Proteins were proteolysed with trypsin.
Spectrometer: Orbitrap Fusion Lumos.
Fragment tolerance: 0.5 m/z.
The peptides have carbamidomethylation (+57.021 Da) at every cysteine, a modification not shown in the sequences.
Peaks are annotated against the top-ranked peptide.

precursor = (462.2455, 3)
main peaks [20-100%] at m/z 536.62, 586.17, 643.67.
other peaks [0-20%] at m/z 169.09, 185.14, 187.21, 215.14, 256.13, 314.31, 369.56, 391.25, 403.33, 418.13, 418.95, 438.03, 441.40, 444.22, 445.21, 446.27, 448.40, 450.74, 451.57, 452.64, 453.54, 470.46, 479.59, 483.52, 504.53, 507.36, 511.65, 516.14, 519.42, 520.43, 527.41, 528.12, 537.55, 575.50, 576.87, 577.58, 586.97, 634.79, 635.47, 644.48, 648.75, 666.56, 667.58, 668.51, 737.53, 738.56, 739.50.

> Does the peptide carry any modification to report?
Nope.

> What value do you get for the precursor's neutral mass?
A neutral mass of 1383.715 Da follows from (m/z − 1.00728) × 3.

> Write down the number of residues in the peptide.
It contains 13 residues.

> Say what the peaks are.
* 450.74 = y8(2+)
* 536.62 = y10(2+) +NG
* 586.17 = y11(2+) +V
* 643.67 = y12(2+) +D
* 215.14 = b2 +VD
* 187.21 = a2
* 634.79 = y12-NH3(2+) or y12-H2O(2+)

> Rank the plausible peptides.
VDVNGSHTAPLFK
How sure: 99%